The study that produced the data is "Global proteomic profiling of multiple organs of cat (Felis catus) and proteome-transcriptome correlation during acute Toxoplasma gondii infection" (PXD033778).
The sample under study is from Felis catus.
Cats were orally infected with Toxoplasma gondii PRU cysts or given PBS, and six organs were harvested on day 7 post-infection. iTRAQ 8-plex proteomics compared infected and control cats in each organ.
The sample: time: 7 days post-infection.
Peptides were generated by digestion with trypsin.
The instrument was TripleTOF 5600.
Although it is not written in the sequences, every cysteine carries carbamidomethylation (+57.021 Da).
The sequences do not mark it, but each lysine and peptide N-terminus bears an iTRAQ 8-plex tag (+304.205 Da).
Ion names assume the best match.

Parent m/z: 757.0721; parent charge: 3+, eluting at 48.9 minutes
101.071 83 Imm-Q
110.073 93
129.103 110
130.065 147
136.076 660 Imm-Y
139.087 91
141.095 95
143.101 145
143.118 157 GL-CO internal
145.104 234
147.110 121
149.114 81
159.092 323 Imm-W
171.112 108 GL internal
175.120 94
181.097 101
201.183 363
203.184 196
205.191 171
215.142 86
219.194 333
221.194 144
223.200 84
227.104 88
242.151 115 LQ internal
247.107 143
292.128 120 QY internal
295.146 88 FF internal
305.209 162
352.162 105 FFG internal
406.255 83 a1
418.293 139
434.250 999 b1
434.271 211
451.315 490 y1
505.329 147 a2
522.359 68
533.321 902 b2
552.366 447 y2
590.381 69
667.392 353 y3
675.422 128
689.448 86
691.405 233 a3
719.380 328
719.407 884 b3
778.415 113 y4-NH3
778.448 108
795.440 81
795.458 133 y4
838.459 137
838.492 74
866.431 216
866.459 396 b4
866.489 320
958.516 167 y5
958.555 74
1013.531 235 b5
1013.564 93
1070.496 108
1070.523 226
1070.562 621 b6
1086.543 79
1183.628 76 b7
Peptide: EVWFFGLQYQDTK (99%)
Modifications: only the fixed ones
Theoretical neutral mass: 2268.2040 Da
Error: -4.2 ppm
Share of listed intensity explained: 59%
Bonds covered: 12 of 12
From protein: FERM domain-containing protein (MSN, A0ABI7X2K5)
Protein positions: 117-129
Organism: Felis catus